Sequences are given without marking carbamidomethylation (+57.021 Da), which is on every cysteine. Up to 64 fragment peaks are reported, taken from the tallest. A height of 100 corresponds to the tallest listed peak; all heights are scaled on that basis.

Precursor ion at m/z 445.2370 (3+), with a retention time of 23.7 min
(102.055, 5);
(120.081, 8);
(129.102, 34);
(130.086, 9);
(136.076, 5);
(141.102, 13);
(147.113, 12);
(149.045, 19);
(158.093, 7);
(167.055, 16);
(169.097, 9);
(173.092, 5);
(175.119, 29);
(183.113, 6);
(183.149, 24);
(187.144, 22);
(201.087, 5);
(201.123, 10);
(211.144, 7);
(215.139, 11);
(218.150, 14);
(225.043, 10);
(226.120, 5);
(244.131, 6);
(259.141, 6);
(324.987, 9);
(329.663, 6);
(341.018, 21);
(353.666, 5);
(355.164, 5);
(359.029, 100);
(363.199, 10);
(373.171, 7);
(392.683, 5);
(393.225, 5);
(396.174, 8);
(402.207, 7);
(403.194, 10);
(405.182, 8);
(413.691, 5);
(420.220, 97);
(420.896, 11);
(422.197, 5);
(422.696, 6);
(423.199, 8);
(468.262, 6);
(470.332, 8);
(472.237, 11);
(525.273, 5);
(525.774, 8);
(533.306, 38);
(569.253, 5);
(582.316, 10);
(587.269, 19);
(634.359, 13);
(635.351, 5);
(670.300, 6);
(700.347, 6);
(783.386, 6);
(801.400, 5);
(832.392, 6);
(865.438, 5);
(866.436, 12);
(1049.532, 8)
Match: DKEVDITIGSTR
How sure: high
PTMs: none | Molecular formula: C55H96N16O22 | Theoretical neutral mass: 1332.6885 Da | Mass error: +0.5 ppm | Share of listed intensity explained: 37% | Cleavages seen: 9 of 11 | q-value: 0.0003 | Protein match: Inter-alpha-trypsin inhibitor heavy chain H3 isoform X1 (LOC106583443, A0A1S3P657) | Residues: 822-833 | Organism: Salmo salar | Observed mass: 1332.689 Da | Order not shown by the fragments: D1-K2, S10-T11
Fragment assignments: 102.055 (immonium E); 158.093 (y1-NH3); 175.119 (y1); 226.120 (b2-H2O); 244.131 (b2); 259.141 (y2-NH3); 355.164 (b3-H2O); 363.199 (y3); 373.171 (b3); 392.683 (b7-NH3++); 402.207 (y4-H2O); 403.194 (y4-NH3); 420.220 (y4); 472.237 (b4); 533.306 (y5); 569.253 (b5-H2O); 587.269 (b5); 634.359 (y6); 700.347 (b6); 783.386 (b7-H2O); 801.400 (b7)

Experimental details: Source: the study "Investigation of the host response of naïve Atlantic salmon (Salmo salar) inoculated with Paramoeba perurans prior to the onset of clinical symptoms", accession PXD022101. Material from Salmo salar was analysed. Conditions of this sample: material: blood serum. The protease here was trypsin. Setup: Q Exactive, HCD.